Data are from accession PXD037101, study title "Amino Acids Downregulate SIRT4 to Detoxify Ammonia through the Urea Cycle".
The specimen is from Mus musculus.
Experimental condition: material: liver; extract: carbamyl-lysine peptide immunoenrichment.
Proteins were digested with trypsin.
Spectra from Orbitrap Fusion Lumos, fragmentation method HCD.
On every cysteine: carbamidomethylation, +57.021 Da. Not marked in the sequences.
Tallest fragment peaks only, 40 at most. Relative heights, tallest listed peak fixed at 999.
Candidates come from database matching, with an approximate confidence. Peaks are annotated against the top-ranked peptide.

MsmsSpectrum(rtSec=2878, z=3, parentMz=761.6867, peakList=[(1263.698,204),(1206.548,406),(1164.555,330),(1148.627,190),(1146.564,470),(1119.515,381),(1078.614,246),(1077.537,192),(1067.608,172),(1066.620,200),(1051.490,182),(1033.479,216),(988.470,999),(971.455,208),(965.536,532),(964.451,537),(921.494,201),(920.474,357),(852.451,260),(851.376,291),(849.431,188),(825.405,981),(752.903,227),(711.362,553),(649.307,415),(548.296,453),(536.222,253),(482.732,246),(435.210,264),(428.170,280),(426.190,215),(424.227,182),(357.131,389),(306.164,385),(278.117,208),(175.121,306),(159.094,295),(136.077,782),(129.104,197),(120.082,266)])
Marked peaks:
| m/z | ion |
|---|---|
| 136.077 | Imm-Y |
| 175.121 | y1 |
| 278.117 | int. YN |
| 306.164 | y2 |
| 435.210 | y3 |
| 482.732 | b9^2 |
| 536.222 | int. PDDHA |
| 548.296 | y4 |
| 649.307 | b6 |
| 711.362 | y5 |
| 825.405 | y6 |
| 849.431 | b8 |
| 964.451 | b9 |
| 971.455 | y7-NH3 |
| 988.470 | y7 |
| 1077.537 | b10 |
| 1119.515 | y8 |
| 1146.564 | b11-H2O |
| 1206.548 | y9 |
Sequence: IPDDHAISDLSMYNYIEMR
Match probability: 99%
PTMs: none | Molecular formula: C99H151N25O33S2 | Theoretical neutral mass: 2282.0348 Da | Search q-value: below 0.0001 | Protein: Kynurenine 3-monooxygenase (Kmo, Q91WN4) | Residues whose order the peaks leave open: I1-A6, I7-S8